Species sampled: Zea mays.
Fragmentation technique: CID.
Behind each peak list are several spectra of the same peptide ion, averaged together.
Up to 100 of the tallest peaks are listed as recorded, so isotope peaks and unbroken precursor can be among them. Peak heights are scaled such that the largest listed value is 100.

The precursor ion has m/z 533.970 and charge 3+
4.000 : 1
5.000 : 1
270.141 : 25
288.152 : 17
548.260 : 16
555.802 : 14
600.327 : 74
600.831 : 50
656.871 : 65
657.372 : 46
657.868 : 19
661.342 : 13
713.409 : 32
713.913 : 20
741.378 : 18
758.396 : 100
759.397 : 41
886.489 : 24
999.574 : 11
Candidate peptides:
* SSIIAELKPLSAENK, 99%
Intensity explained: 100%
Fragment assignments: [(270.14, "b3-18"), (288.15, "b3"), (548.26, "y5"), (555.80, "y10-18^2"), (600.33, "y11^2"), (600.83, "y11^2+i"), (656.87, "y12^2"), (657.37, "y12^2+i"), (657.87, "y12^2+2i"), (661.34, "y6"), (713.41, "y13^2"), (713.91, "y13^2+i"), (741.38, "y7-17"), (758.40, "y7"), (759.40, "y7+i"), (886.49, "y8"), (999.57, "y9")]